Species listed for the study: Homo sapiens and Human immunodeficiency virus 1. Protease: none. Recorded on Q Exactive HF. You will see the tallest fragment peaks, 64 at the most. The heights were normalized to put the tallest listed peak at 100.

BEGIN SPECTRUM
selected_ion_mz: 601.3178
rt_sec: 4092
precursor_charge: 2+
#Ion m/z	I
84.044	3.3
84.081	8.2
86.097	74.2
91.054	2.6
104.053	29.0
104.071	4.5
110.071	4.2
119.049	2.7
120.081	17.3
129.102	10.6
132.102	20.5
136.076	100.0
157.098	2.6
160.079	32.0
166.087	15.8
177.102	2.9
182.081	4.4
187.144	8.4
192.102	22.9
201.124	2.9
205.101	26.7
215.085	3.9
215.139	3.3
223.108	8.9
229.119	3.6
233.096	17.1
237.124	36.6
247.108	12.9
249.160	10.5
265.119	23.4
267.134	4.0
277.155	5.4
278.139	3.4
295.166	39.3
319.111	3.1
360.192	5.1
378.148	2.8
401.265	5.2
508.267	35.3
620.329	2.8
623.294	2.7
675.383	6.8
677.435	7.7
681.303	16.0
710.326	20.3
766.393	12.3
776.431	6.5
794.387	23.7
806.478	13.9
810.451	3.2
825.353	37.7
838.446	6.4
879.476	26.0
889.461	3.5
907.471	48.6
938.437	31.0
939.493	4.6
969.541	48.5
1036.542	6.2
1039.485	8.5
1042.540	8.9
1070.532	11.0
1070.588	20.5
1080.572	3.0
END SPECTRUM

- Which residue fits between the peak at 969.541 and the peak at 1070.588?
  Peak-to-peak difference 101.047; matches threonine (T), residue mass 101.048.

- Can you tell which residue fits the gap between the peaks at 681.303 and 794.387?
  gap=113.084; residue=leucine or isoleucine (L/I); residue mass=113.084

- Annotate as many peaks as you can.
  y1 at 132.102 | y2 at 295.166 | y5 at 677.435 | y6 at 806.478 | y7 at 969.541 | y8 at 1070.588 | b2 at 233.096 | b5 at 681.303 | b6 at 794.387 | b7 at 907.471 | b8 at 1070.532 | y2-H2O at 277.155 | b2-H2O at 215.085 | b3-H2O at 378.148 | b7-H2O at 889.461 | a2 at 205.101 | a6 at 766.393 | a7 at 879.476 | a8 at 1042.540 | int(TY-CO) at 237.124 | int(TY-H2O) at 247.108 | int(TY) at 265.119 | imm(E-H2O) at 84.044 | imm(L/I) at 86.097 | imm(M) at 104.053 | imm(Y) at 136.076

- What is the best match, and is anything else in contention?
  MTYERILYI (prob. 0.99)

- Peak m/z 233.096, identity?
  For m/z 233.096, the assignment is b2: the first 2 residues (MT), charge 1+.